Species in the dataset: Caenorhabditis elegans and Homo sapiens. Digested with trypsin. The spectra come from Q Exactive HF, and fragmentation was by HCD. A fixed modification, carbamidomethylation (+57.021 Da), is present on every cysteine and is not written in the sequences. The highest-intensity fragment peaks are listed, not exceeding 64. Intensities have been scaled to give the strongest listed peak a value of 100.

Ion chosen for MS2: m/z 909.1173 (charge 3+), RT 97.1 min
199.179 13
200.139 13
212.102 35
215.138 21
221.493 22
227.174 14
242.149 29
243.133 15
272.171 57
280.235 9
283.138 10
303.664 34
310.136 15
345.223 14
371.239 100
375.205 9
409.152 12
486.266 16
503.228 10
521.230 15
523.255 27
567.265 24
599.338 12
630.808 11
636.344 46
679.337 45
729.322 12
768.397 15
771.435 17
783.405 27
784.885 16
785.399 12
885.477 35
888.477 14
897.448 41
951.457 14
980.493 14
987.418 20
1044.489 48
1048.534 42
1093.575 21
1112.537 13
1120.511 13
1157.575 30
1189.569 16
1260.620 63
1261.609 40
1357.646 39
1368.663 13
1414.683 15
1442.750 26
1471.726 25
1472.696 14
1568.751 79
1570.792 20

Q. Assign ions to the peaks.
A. y2 at 272.171 | y3 at 371.239 | y4 at 486.266 | y7 at 771.435 | y8 at 885.477 | y9 at 1048.534 | y11 at 1260.620 | y11 2+ at 630.808 | y12 2+ at 679.337 | y13 at 1414.683 | y14 at 1471.726 | y15 at 1568.751 | y15 2+ at 784.885 | b5 at 523.255 | b6 at 636.344 | b7 at 783.405 | b8 at 897.448 | b9 at 1044.489 | b10 at 1157.575 | b13 at 1368.663 | b9-CH4SO at 980.493 | b10-CH4SO at 1093.575 | int. LL-CO at 199.179 | int. PGG at 212.102 | int. LL at 227.174 | int. PPD at 310.136 | int. FNM(ox) at 409.152 | int. PGGPPD at 521.230

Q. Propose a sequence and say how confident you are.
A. GTNHLLFNM(ox)LPGGPPDYNTALDVPR [firm]

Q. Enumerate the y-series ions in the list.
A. y2, y3, y4, y7, y8, y9, y11, y12, y13, y14 and y15.

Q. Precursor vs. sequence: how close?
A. The expected m/z is 909.1183, making the error -1.1 ppm.